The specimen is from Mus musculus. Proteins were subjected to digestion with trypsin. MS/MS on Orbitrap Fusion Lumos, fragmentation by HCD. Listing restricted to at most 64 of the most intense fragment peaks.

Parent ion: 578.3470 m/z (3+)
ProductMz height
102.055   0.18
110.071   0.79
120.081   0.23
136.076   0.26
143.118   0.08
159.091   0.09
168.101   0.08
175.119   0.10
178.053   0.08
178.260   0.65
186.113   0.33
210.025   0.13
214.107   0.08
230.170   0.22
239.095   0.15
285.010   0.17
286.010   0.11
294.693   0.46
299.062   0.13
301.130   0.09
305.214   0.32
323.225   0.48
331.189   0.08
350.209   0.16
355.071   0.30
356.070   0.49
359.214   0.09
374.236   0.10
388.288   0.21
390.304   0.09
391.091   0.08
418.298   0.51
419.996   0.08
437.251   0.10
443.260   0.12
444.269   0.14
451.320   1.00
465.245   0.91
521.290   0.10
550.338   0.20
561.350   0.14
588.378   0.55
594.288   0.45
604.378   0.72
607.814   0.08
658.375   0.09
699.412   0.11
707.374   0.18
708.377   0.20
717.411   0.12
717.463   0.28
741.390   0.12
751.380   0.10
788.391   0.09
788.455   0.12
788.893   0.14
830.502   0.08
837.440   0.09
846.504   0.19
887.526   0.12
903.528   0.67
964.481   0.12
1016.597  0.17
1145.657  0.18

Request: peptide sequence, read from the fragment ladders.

The precursor appears at m/z 578.3470 with charge 3+; its neutral mass is 1732.019 Da.

Series: y; read from: C-terminus; start: water plus a proton (19.018):
y1 451.320: +432.302 = K(+304.21)
y2 588.378: +137.058 = H
y4 830.502: +242.124 = a gap that fits E + L/I (order open)
y5 887.526: +57.024 = G
Spacing between the final y ion and MH+: 845.50 = an unresolved gap

For the b series, read from the N-terminus and start from a proton (1.007):
b1 418.298: +417.291 = L/I with the terminal +304.21
b2 604.378: +186.080 = W
b3 717.463: +113.085 = L/I
b4 846.504: +129.041 = E
b5 903.528: +57.024 = G
b7 1145.657: +242.129 = a gap that fits E + L/I (order open)
Step from the final b ion to the whole peptide (MH+ - H2O): 569.36 = a gap that fits H + K(+304.21) (order open)

These singly charged ions give only part of the sequence: (tmtpro)-LWLEG<gap 242.129>HK(tmtpro). Leu and Ile weigh the same, so both are written L.

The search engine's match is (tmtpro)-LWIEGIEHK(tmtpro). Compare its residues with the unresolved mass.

The gap of 242.129 is IE, calculated 242.127.
Its calculated mass is 1732.017 Da, and the precursor gives 1732.019.

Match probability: 99%
Peak identities: y1 451.320, immonium H 110.071, b2 604.378, b5 903.528, y2 588.378, b1 418.298, y2^2 294.693, intact tag 305.214, b3 717.463, b4 846.504, immonium E 102.055, b7 1145.657, y3-H2O^2 350.209, y5^2 444.269, y5 887.526, y3-H2O 699.412, y3^2 359.214, y8^2 658.375, immonium W 159.091, a1 390.304, y4 830.502